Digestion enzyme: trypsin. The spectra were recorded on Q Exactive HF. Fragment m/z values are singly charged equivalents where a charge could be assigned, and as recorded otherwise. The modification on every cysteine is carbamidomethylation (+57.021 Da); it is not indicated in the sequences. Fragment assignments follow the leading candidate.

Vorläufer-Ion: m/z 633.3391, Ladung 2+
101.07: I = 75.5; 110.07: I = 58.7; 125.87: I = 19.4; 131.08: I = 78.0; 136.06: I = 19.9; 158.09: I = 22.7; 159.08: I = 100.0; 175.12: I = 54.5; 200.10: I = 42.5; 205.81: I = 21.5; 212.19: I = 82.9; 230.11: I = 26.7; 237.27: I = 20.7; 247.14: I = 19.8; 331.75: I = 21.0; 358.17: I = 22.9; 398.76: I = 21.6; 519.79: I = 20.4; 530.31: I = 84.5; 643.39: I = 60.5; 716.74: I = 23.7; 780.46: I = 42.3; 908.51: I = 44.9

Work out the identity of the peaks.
{"b2": 159.08, "y6": 530.31, "a2": 131.08, "immonium Q": 101.07, "y7": 643.39, "immonium H": 110.07, "y1": 175.12, "y9": 908.51, "int(AQ)": 200.10, "y8": 780.46, "b3": 230.11, "b4": 358.17, "y1-NH3": 158.09}

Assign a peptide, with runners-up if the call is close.
SAAQQHLAAAAAR (confidence 99%)

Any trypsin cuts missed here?
None.